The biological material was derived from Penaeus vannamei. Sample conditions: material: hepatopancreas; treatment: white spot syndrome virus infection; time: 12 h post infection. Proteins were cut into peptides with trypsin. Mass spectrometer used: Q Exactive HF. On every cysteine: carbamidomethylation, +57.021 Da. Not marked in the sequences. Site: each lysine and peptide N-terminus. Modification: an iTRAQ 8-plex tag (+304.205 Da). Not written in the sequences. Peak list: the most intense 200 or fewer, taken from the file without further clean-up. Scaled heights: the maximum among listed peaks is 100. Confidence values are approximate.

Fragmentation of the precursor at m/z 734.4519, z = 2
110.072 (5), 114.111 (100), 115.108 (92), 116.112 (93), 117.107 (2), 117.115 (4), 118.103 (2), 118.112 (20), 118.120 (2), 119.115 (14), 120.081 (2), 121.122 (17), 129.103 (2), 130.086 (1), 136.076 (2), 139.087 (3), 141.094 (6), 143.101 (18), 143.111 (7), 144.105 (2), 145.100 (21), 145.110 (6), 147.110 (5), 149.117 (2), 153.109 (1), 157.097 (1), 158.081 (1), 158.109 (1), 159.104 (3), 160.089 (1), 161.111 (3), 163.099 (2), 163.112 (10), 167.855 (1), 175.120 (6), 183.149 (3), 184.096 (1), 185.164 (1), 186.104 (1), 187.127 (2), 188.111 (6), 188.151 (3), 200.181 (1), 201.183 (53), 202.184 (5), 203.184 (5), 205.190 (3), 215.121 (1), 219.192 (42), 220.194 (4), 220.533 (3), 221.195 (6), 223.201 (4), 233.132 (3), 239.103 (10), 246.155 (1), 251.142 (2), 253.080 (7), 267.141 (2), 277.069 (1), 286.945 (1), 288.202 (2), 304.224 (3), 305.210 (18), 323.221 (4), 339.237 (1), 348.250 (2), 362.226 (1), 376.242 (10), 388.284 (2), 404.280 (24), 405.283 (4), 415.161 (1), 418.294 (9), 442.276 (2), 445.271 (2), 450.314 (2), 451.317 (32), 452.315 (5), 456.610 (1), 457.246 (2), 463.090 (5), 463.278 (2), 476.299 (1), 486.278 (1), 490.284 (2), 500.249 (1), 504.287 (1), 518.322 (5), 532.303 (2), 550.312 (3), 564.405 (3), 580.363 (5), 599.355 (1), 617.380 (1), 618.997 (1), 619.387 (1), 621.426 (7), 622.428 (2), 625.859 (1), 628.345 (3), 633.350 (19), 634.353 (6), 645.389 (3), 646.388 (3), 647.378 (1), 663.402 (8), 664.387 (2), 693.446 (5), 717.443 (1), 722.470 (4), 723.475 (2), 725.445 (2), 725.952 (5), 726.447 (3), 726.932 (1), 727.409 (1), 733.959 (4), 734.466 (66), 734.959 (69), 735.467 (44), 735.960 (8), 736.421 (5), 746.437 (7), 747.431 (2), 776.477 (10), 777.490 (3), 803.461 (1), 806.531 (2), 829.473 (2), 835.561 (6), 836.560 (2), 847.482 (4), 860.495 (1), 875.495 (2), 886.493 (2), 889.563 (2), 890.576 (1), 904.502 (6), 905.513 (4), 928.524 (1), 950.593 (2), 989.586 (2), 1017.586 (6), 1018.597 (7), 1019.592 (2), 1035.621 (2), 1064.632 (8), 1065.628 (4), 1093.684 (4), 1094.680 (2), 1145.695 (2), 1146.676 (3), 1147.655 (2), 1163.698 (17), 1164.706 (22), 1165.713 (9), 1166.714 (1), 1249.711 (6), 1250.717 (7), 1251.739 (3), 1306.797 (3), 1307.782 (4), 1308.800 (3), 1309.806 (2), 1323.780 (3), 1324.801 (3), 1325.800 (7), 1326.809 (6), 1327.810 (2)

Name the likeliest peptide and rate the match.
{"VNDLTGIK": "almost certain"}

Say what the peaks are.
114.111 tag reporter | 115.108 tag reporter | 116.112 tag reporter | 117.107 tag reporter | 117.115 tag reporter | 118.103 tag reporter | 118.112 tag reporter | 118.120 tag reporter | 119.115 tag reporter | 121.122 tag reporter | 305.210 tag ion | 404.280 b1 | 405.283 b1+i | 451.317 y1 | 518.322 b2 | 564.405 y2 | 621.426 y3 | 622.428 y3+i | 633.350 b3 | 634.353 b3+i | 722.470 y4 | 723.475 y4+i | 725.445 p-H2O²⁺ | 725.952 p-NH3²⁺ | 726.447 p-NH3²⁺+i | 746.437 b4 | 829.473 b5-H2O | 835.561 y5 | 836.560 y5+i | 847.482 b5 | 886.493 b6-H2O | 904.502 b6 | 905.513 b6+i | 950.593 y6 | 989.586 a7 | 1017.586 b7 | 1018.597 b7+i | 1019.592 b7+2i | 1064.632 y7 | 1065.628 y7+i

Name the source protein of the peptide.
26S proteasome regulatory subunit 7 (C7M84_002649, A0A3R7MC01), residues 66 to 73.